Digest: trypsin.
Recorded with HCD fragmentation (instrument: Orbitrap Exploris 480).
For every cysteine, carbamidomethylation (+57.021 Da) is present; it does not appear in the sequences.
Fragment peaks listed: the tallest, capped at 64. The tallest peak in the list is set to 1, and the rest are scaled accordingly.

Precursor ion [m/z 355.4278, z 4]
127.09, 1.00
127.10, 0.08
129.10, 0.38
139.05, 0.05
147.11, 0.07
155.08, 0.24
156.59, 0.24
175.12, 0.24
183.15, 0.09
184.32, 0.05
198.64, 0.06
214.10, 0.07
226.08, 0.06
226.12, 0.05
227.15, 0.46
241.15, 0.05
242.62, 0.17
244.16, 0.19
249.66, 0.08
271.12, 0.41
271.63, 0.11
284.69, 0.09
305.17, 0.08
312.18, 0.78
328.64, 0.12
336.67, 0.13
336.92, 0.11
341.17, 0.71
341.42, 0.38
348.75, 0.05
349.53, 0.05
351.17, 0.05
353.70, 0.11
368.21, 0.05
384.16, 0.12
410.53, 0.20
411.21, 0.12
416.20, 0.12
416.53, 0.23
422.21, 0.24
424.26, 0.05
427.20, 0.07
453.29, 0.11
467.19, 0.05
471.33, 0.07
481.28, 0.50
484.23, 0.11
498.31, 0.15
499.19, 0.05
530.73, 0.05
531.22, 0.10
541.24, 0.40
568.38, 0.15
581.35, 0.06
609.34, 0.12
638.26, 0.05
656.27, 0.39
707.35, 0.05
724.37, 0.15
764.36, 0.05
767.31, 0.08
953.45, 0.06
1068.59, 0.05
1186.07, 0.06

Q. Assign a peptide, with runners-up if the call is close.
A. GPGGRPLQDGGDHR
Confidence: confident

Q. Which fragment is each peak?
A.
ion	m/z
a2	127.09
b2	155.08
y2++	156.59
y1	175.12
y3++	214.10
y4++	242.62
y2	312.18
y6++	328.64
y13++++	341.17
y13++++ isotope	341.42
parent-NH3++++	351.17
y7-NH3++	384.16
y12+++	422.21
y3	427.20
y4	484.23
y5	541.24
y6-H2O	638.26
y6	656.27
y7-NH3	767.31